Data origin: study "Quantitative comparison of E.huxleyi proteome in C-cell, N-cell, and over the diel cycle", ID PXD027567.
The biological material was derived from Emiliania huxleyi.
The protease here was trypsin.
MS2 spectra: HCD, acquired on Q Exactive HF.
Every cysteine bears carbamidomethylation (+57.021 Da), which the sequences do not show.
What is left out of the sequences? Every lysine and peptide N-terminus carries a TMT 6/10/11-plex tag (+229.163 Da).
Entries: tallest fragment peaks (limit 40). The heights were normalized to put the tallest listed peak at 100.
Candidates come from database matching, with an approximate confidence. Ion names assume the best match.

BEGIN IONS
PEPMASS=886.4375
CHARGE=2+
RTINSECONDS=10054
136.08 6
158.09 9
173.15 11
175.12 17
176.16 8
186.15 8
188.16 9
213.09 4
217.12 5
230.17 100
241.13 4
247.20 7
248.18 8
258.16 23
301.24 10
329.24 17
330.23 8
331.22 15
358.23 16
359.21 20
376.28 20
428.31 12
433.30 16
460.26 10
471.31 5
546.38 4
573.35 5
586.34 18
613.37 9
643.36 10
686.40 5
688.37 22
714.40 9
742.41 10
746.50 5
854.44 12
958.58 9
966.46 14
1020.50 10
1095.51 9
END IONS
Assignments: {"136.08": "immonium Y", "158.09": "y1-NH3", "175.12": "y1", "230.17": "whole tag", "258.16": "y2-CH4SO", "331.22": "a1", "359.21": "b1", "460.26": "b2", "573.35": "b3", "613.37": "y5-CH4SO", "688.37": "b4", "742.41": "y6-CH4SO", "854.44": "precursor-CH4SO++", "966.46": "b6", "1020.50": "y8-CH4SO", "1095.51": "b7"}
Leading candidate: ETIDYDELLEM[Oxidation]R
Confidence: confident, 99%
Modifications: oxidation on M11
Formula: C73[13C]4H123N16[15N]O28S
Calculated mass: 1770.8549 Da
Bonds covered: 7 of 11
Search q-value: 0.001
Source protein: ATP-dependent metalloprotease FtsH (EMIHUDRAFT_427625, R1BZN1)
Species: Emiliania huxleyi
Precursor neutral mass: 1770.860 Da
Order not shown by the fragments: Y5-D6, L8-M11